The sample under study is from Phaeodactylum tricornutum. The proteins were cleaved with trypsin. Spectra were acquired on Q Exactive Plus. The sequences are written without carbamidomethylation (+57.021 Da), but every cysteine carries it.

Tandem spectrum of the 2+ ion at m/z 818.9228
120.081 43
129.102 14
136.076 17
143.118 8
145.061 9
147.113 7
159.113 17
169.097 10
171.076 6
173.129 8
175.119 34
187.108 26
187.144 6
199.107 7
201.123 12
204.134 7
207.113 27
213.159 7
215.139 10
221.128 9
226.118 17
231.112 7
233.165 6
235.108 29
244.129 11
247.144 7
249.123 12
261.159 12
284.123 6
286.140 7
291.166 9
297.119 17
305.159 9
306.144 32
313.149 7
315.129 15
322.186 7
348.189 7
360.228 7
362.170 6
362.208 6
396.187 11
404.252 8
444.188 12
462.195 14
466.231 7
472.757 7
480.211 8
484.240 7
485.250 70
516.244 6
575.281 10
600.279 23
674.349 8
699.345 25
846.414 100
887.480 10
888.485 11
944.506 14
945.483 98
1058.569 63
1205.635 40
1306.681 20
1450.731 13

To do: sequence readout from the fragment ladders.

The neutral mass is 1635.831 Da for the 2+ precursor at m/z 818.9228.

We read the y series from the C-terminus, starting from water plus a proton (19.018):
y1 175.119: +156.101 = R
y2 322.186: +147.067 = F
y3 485.250: +163.064 = Y
y4 600.279: +115.029 = D
y5 699.345: +99.066 = V
y6 846.414: +147.069 = F
y7 945.483: +99.069 = V
y8 1058.569: +113.086 = L/I
y9 1205.635: +147.066 = F
y10 1306.681: +101.046 = T
y12 1450.731: +144.050 = a gap that may be G + S (this step gives no order)
Whole peptide (MH+) minus the last y ion: 186.11 = a gap that may be S + V (this step gives no order)

Stepping through the b ions from the N-terminus, beginning from a proton (1.007):
b2 187.108: +186.101 = a gap that may be S + V (this step gives no order)
b3 244.129: +57.021 = G

Joining the ladders at b 244.129 and y 1306.681: 87.04 = S

That gives <gap 186.101>GSTFLVFVDYFR; these steps do not settle the rest. Any L could be I.

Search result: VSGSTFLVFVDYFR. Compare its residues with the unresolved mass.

VS weighs 186.100, for the gap of 186.101.
Calculated mass 1635.830 Da; observed 1635.831 Da.

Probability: 0.99
Peak labels:
120.081	imm F
136.076	imm Y
145.061	internal SG
159.113	a(2)
169.097	b(2)-H2O
175.119	y(1)
187.108	b(2)
213.159	internal LV
221.128	internal TF-CO
226.118	b(3)-H2O
231.112	internal TF-H2O
233.165	internal FL-CO
244.129	b(3)
247.144	internal VF
249.123	internal TF
261.159	internal FL
305.159	y(2)-NH3
313.149	b(4)-H2O
322.186	y(2)
360.228	internal FLV
362.170	internal FVD
362.208	internal TFL
485.250	y(3)
600.279	y(4)
674.349	b(7)-H2O
699.345	y(5)
846.414	y(6)
945.483	y(7)
1058.569	y(8)
1205.635	y(9)
1306.681	y(10)
1450.731	y(12)